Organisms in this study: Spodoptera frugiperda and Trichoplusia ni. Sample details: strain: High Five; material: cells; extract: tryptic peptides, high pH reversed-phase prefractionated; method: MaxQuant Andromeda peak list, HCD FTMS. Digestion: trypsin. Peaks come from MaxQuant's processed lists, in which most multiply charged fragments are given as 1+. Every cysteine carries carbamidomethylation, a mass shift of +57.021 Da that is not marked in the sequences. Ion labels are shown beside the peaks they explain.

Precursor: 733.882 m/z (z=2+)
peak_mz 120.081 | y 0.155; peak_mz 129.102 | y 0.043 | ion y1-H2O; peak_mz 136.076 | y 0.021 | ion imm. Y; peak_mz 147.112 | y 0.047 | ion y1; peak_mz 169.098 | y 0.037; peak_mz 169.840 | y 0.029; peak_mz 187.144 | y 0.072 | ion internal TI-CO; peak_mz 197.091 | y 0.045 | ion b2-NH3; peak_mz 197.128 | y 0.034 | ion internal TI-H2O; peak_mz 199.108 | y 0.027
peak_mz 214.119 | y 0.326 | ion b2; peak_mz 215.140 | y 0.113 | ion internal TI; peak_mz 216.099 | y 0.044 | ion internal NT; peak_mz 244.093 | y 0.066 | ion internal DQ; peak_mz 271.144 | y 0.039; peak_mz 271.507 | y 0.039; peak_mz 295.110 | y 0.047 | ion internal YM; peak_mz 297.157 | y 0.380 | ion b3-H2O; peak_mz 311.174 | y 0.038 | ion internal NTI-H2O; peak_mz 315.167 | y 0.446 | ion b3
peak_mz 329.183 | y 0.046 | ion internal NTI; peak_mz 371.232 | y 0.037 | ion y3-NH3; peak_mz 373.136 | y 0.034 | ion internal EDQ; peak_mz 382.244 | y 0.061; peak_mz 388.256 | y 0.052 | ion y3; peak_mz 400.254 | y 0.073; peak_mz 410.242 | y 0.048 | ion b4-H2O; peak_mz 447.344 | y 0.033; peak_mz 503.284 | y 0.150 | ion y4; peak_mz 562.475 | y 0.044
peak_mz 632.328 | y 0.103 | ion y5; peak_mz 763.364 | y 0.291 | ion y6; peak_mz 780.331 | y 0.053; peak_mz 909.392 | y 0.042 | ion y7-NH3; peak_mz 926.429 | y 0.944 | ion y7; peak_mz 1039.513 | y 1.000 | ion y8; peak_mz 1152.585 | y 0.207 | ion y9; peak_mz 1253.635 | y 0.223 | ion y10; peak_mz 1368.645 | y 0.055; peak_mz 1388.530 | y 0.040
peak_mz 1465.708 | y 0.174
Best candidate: VNTIIYMEDQLK - 99%
Calculated mass: 1465.7487 Da | Matched intensity: 85% | Bond coverage: 9 of 11 | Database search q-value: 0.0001 | Precursor neutral mass: 1465.749 Da